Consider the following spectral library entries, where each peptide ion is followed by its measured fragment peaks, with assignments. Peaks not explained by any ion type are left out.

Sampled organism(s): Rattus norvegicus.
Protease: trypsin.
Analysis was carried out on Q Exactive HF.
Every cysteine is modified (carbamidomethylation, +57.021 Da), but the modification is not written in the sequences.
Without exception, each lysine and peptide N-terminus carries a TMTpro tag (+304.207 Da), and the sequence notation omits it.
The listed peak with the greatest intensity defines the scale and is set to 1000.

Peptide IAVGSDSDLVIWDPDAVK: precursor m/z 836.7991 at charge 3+
[1049.543, 1000] = b8, [833.505, 848] = y5, [1162.627, 425] = b9, [451.320, 423] = y1, [588.404, 398] = b3, [1261.696, 281] = b10,
[489.335, 233] = b2, [621.425, 219] = y3, [948.532, 204] = y6, [550.388, 191] = y2, [1134.614, 156] = y7, [645.425, 148] = b4,
[418.298, 143] = b1, [847.484, 138] = b6, [1031.532, 124] = b8-H2O, [732.457, 120] = b5, [736.452, 120] = y4, [159.092, 105] = Imm-W,
[284.124, 103] = int(PDA), [1374.780, 83] = b11, [213.087, 83] = int(DP), [934.516, 76] = b7, [1247.695, 47] = y8, [1560.859, 40] = b12,
[328.111, 38] = int(DPD), [302.113, 36] = int(WD), [305.214, 34] = intact tag, [415.198, 34] = int(IWD), [185.092, 32] = int(DP-CO), [185.165, 31] = int(LV-CO),
[916.505, 30] = b7-H2O, [399.151, 29] = int(DPDA), [815.494, 28] = y5-H2O, [242.077, 28] = int(GSD-H2O), [829.473, 27] = b6-H2O, [1233.701, 27] = a10,
[260.088, 26] = int(GSD), [383.192, 26] = int(PDAV), [1144.615, 26] = b9-H2O, [300.083, 24] = int(DSD-H2O), [390.303, 24] = a1, [1675.885, 24] = b13,
[318.093, 22] = int(DSD), [405.125, 21] = int(SDSD), [203.066, 21] = int(SD), [359.156, 20] = int(VGSD), [213.160, 19] = int(LV), [300.170, 19] = int(IW),
[272.176, 18] = int(IW-CO), [714.447, 18] = b5-H2O
Match probability: 0.99

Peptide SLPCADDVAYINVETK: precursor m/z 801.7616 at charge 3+
[1063.504, 1000] = b7, [505.330, 705] = b2, [681.410, 474] = y3, [1233.610, 464] = b9, [559.181, 402] = int(PCADD), [1162.572, 391] = b8,
[552.367, 327] = y2, [894.521, 320] = y5, [762.414, 301] = b4, [136.076, 241] = Imm-Y, [451.320, 218] = y1, [833.451, 208] = b5,
[948.477, 182] = b6, [780.478, 175] = y4, [1007.605, 116] = y6, [1396.674, 95] = b10, [663.400, 86] = y3-H2O, [302.098, 84] = int(ADD),
[392.246, 83] = b1, [444.154, 81] = int(PCAD), [877.494, 61] = y5-NH3, [1134.578, 57] = a8, [186.124, 53] = int(NV-CO), [1045.493, 53] = b7-H2O,
[1170.667, 52] = y7, [602.383, 52] = b3, [249.160, 49] = int(YI-CO), [228.134, 47] = int(IN), [305.214, 45] = intact tag, [487.320, 40] = b2-H2O,
[734.419, 38] = a4, [391.198, 37] = int(YIN), [1215.600, 35] = b9-H2O, [477.335, 33] = a2, [1241.706, 33] = y8, [1144.562, 33] = b8-H2O,
[207.113, 31] = int(AY-CO), [214.118, 30] = int(NV), [1722.867, 30] = b13, [277.155, 27] = int(YI), [235.108, 26] = int(AY), [258.090, 25] = int(PC),
[876.509, 24] = y5-H2O, [1368.678, 24] = a10, [990.581, 23] = y6-NH3
Match probability: 0.99

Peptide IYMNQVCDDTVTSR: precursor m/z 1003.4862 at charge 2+
[563.314, 1000] = y5, [1588.672, 932] = y13, [418.298, 781] = b1, [678.341, 756] = y6, [390.303, 399] = a1, [581.361, 389] = b2,
[1425.609, 378] = y12, [305.214, 337] = intact tag, [1294.568, 335] = y11, [954.503, 330] = b5, [1053.570, 294] = b6, [953.399, 241] = y8,
[175.119, 239] = y1, [712.402, 230] = b3, [1052.467, 219] = y9, [826.443, 189] = b4, [1443.655, 160] = b9, [1180.525, 153] = y10,
[1328.629, 124] = b8, [793.367, 118] = y7, [363.198, 101] = y3, [1277.541, 80] = y11-NH3, [346.172, 70] = y3-NH3, [262.151, 67] = y2,
[462.266, 65] = y4, [553.366, 64] = a2, [1163.500, 62] = y10-NH3, [1571.646, 56] = y13-NH3, [926.510, 56] = a5, [684.406, 54] = a3,
[1213.604, 53] = b7, [660.330, 51] = y6-H2O, [545.303, 44] = y5-H2O, [245.124, 41] = y2-NH3
Match probability: 0.99

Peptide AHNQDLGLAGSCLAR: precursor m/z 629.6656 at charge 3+
[870.438, 1000] = b5, [904.466, 941] = y9, [734.361, 673] = y7, [513.310, 505] = b2, [627.353, 430] = b3, [663.324, 414] = y6,
[1040.544, 405] = b7, [1017.550, 355] = y10, [853.411, 323] = b5-NH3, [376.251, 277] = b1, [1132.578, 263] = y11, [755.412, 243] = b4,
[110.071, 241] = Imm-H, [847.445, 230] = y8, [175.119, 140] = y1, [1023.518, 128] = b7-NH3, [983.523, 107] = b6, [727.417, 88] = a4,
[485.315, 82] = a2, [955.527, 77] = a6, [1260.637, 67] = y12, [738.384, 53] = b4-NH3, [606.303, 53] = y5, [426.718, 53] = b5-H2O(2+),
[358.135, 51] = int(NQD), [599.358, 51] = a3, [348.256, 46] = a1, [243.109, 43] = int(NQ), [1243.611, 40] = y12-NH3, [1153.627, 38] = b8,
[887.438, 36] = y9-NH3, [1374.679, 34] = y13, [966.497, 34] = b6-NH3, [305.214, 31] = intact tag, [519.271, 30] = y4, [502.247, 29] = y4-NH3,
[495.194, 28] = int(HNQD), [717.334, 27] = y7-NH3, [1125.632, 26] = a8, [158.092, 24] = y1-NH3, [246.156, 23] = y2, [359.240, 23] = y3,
[244.093, 22] = int(QD)
Match probability: 0.99